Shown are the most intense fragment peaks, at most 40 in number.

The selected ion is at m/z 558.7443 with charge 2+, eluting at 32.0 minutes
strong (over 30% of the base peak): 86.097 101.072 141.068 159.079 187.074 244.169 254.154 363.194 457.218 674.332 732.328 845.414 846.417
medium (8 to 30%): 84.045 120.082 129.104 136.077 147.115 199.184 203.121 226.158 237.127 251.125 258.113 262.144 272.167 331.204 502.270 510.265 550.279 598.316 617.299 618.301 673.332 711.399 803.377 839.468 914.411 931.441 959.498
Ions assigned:
84.045 E-H2O immonium
101.072 Q immonium
120.082 F immonium
129.104 y1-H2O
136.077 Y immonium
147.115 y1
159.079 a2
187.074 b2
262.144 y2
363.194 y3
510.265 y4
673.332 y5
Peptide candidates:
1) GEQEYFTDK | 0.99
Modifications: none | Elemental formula: C49H69N11O19 | Calculated mass: 1115.4771 Da | Mass error: -2.7 ppm | Share of listed intensity explained: 29% | Backbone bonds with an ion: 6 of 8 | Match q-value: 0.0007 | Observed mass: 1115.474 Da | Termini: one end was not made by the enzyme

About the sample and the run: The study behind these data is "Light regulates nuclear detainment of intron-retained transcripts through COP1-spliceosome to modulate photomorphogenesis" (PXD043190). organism=Arabidopsis thaliana. Conditions of this sample: genotype: DCS2 overexpression (YFP tag); treatment: immunoprecipitation bait DCS2 (YFP tag). The digesting enzyme was trypsin. Instrument = Orbitrap Fusion; fragmentation = HCD.